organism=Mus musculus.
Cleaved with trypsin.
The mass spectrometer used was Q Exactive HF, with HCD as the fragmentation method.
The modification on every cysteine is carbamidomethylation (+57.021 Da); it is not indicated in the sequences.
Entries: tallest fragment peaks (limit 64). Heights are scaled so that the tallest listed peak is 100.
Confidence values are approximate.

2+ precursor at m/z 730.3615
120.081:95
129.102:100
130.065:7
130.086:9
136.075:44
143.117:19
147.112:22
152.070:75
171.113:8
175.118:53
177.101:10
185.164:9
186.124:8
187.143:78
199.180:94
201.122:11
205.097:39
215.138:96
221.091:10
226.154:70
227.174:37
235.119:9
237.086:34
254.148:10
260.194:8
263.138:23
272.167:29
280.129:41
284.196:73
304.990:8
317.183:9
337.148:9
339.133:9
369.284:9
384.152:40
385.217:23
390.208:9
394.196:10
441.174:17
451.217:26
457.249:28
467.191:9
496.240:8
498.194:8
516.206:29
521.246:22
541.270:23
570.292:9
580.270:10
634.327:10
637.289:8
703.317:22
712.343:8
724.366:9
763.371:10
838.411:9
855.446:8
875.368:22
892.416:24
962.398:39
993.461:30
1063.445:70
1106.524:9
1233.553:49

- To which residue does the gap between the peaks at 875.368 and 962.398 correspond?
  The gap equals 87.030 and corresponds to serine (S), which has a residue mass of 87.032.

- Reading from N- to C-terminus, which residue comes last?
  R = arginine.

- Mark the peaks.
  175.12 [y1 +R], 272.17 [y2 +P], 457.25 [y4 +AN], 703.32 [y6 +MD], 875.37 [y8 +GD], 962.40 [y9 +S], 1063.45 [y10 +T], 1233.55 [y12 +GL], 227.17 [b2 +LI], 284.20 [b3 +G], 199.18 [a2]

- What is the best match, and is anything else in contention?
  LIGLTSGDMDANPR, 99%

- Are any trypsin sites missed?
  The peptide contains none.

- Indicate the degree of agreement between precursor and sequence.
  m/z (calc) = 730.3641; error = -3.6 ppm.